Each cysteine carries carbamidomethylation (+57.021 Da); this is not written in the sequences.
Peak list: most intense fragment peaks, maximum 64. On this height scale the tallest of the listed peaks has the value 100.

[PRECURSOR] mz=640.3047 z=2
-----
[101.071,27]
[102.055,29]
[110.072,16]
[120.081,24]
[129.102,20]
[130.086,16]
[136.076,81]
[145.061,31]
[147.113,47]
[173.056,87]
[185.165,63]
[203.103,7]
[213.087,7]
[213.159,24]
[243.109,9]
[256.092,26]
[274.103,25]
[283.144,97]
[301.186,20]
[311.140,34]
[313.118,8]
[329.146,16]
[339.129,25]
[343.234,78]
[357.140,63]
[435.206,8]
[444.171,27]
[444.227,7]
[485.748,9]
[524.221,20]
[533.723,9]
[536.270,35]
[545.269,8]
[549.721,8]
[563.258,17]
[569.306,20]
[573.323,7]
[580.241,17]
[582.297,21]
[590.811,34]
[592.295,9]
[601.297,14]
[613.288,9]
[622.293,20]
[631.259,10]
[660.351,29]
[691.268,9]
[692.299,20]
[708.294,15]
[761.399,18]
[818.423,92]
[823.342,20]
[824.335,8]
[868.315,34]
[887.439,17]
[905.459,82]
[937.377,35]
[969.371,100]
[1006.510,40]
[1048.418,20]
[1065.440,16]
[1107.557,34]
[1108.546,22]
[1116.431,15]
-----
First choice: [Carbamyl]-ETTSGTSTEPVK, firm, 99%
Modifications: carbamylation on the N-terminus; Precursor error: +0.7 ppm; Intensity explained: 45%; Backbone bonds with an ion: 9 of 11; Organism: Homo sapiens; Order not shown by the fragments: T8-E9, P10-V11
Fragment assignments: 147.113 -> y1 +K; 343.234 -> y3 +PV; 573.323 -> y5 +TE; 660.351 -> y6 +S; 761.399 -> y7 +T; 818.423 -> y8 +G; 905.459 -> y9 +S; 1006.510 -> y10 +T; 1107.557 -> y11 +T; 173.056 -> b1 +[Carbamyl]-E; 274.103 -> b2 +T; 937.377 -> b9; 129.102 -> y1-H2O; 130.086 -> y1-NH3; 887.439 -> y9-H2O; 444.227 -> y9-H2O^2+; 545.269 -> y11-H2O^2+; 256.092 -> b2-H2O; 357.140 -> b3-H2O; 444.171 -> b4-H2O; 145.061 -> a1; 203.103 -> internal TT; 102.055 -> immonium E

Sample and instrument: Organism of origin: Homo sapiens. The peptides come from proteins digested with trypsin. Fragmentation: HCD.